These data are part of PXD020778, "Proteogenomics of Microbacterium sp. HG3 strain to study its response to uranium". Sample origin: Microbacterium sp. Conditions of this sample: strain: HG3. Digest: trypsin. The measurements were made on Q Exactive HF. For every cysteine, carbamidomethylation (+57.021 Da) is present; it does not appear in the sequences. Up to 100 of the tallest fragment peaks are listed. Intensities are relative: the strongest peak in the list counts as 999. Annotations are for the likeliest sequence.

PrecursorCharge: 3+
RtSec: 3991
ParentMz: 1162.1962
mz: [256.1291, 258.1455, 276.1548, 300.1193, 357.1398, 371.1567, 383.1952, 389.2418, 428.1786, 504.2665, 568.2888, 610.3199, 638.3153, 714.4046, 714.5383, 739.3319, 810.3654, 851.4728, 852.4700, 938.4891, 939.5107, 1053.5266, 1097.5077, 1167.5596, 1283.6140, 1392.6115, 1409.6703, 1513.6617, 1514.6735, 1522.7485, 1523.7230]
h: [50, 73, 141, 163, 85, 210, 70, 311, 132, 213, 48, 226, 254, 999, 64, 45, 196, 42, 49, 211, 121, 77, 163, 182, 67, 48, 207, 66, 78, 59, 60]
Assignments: 276.1548 is y2, 389.2418 is y3, 504.2665 is y4, 714.4046 is y6, 851.4728 is y7, 938.4891 is y8, 1053.5266 is y9, 1167.5596 is y10, 1409.6703 is y12, 1522.7485 is y13, 256.1291 is b3, 371.1567 is b4, 428.1786 is b5, 638.3153 is b7, 810.3654 is b9, 1097.5077 is b12, 1283.6140 is b14, 1513.6617 is b16, 258.1455 is y2-H2O, 610.3199 is a7, 300.1193 is int(PSD), 357.1398 is int(PSDG), 383.1952 is int(DGPI), 1514.6735 is b16 13C
What it could be:
#1 APSDGPIGDSSLSVDDGTGSM[+15.9949]LNQNDSHPLDLEK 0.99
Precursor error: +2.4 ppm | Matched intensity: 91% | Backbone bonds with an ion: 18 of 33 | Stretches of unproven order: A1-S3, P6-I7, G8-D9, S10-L12, S13-V14, G17-M21, N23-Q24, P29-L30, E33-K34